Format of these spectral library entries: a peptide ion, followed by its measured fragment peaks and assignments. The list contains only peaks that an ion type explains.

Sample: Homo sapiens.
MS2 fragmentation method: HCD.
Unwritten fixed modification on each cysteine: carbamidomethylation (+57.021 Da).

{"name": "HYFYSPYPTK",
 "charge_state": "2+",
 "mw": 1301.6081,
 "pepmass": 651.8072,
 "mz_array": [120.081, 129.102, 130.086, 136.075, 147.112, 171.112, 199.107, 248.160, 273.138, 283.144, 301.129, 311.138, 327.203, 345.212, 430.184, 605.326, 680.279, 692.354, 698.288, 958.412, 1002.482, 1165.536],
 "intensity_array": [31, 81, 44, 76, 69, 8, 23, 21, 57, 10, 88, 9, 10, 100, 35, 30, 18, 20, 17, 21, 45, 29],
 "label": ["Imm-F", "y1-H2O", "y1-NH3", "Imm-Y", "y1", "internal-PT-CO", "internal-PT", "y2", "a2", "internal-YF-CO", "b2", "internal-YF", "y3-H2O", "y3", "b3-H2O", "y5", "b5-H2O", "y6", "b5", "b7", "y8", "y9"]}
Chance of being right: 99%